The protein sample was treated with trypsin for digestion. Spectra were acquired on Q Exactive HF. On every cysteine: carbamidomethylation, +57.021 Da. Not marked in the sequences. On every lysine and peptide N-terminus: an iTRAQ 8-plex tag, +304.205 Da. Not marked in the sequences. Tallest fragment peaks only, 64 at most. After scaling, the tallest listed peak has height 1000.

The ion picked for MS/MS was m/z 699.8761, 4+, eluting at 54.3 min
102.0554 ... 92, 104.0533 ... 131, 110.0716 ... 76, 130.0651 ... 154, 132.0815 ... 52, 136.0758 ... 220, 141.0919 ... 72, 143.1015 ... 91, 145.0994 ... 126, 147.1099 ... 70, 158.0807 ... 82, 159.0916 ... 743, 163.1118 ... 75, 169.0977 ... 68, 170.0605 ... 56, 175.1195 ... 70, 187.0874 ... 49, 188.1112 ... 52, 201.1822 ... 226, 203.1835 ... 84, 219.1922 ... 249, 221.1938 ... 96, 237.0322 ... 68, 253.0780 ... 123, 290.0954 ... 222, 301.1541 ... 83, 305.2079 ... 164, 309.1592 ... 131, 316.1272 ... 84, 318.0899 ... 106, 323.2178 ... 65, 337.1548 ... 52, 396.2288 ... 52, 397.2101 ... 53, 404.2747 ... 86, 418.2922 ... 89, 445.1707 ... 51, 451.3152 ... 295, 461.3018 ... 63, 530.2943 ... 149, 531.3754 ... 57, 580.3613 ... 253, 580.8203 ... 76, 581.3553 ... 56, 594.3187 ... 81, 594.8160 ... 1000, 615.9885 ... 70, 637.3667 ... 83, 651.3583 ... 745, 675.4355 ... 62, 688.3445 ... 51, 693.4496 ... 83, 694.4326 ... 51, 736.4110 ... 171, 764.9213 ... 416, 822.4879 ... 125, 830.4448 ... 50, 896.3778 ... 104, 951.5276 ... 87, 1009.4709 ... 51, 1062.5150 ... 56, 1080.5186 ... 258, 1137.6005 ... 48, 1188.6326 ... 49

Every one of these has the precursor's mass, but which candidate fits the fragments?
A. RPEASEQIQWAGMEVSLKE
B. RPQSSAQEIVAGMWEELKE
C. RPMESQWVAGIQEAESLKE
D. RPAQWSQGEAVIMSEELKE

B - RPQSSAQEIVAGMWEELKE. A count of matched b and y ions gives 2 for A, 12 for B, 2 for C and 4 for D.

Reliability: near certain, 99%
Interpreted peaks: 580.36: y2, 693.45: y3, 822.49: y4, 951.53: y5, 1137.60: y6, 530.29: b7(2+), 1188.63: b8, 594.82: b8(2+), 651.36: b9(2+), 736.41: b11(2+), 764.92: b12(2+), 830.44: b13(2+), 675.44: y3-H2O, 316.13: int WE, 445.17: int WEE, 102.06: immonium E, 104.05: immonium M, 159.09: immonium W